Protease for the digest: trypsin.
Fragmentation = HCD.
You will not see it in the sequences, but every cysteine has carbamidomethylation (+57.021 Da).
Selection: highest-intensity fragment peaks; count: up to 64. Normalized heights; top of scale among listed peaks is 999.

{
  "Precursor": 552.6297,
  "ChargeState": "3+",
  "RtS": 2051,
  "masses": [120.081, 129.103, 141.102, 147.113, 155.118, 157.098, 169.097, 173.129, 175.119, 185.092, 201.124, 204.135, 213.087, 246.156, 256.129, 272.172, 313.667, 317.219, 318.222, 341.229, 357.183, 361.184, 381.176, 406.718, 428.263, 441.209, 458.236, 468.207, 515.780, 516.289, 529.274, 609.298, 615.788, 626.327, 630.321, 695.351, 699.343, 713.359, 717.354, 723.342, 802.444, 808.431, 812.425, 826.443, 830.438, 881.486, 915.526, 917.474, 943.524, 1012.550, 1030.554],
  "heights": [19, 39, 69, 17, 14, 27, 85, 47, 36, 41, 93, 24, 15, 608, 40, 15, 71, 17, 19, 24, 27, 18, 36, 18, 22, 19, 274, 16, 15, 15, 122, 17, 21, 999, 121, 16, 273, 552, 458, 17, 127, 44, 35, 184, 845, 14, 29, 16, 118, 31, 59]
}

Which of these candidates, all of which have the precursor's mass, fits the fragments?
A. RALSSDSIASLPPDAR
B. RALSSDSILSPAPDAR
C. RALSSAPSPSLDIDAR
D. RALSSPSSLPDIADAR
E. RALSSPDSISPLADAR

Answer B: RALSSDSILSPAPDAR. Number of matched b and y ions: 10 for A, 18 for B, 5 for C, 5 for D and 5 for E.

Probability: 0.99
Fragment annotation: 175.12 y1+, 246.16 y2+, 361.18 y3+, 458.24 y4+, 529.27 y5+, 626.33 y6+, 313.67 y6++, 713.36 y7+, 357.18 y7++, 826.44 y8+, 341.23 b3+, 428.26 b4+, 630.32 b6+, 717.35 b7+, 830.44 b8+, 943.52 b9+, 1030.55 b10+, 515.78 b10++, 441.21 y4-NH3+, 609.30 y6-NH3+, 695.35 y7-H2O+, 808.43 y8-H2O+, 699.34 b7-H2O+, 812.43 b8-H2O+, 406.72 b8-H2O++, 1012.55 b10-H2O+, 802.44 a8+, 915.53 a9+, 141.10 int PA-CO, 157.10 int SP-CO, 169.10 int PA, 173.13 int LS-CO, 185.09 int SP, 201.12 int LS, 213.09 int PD, 256.13 int SPA, 381.18 int PAPD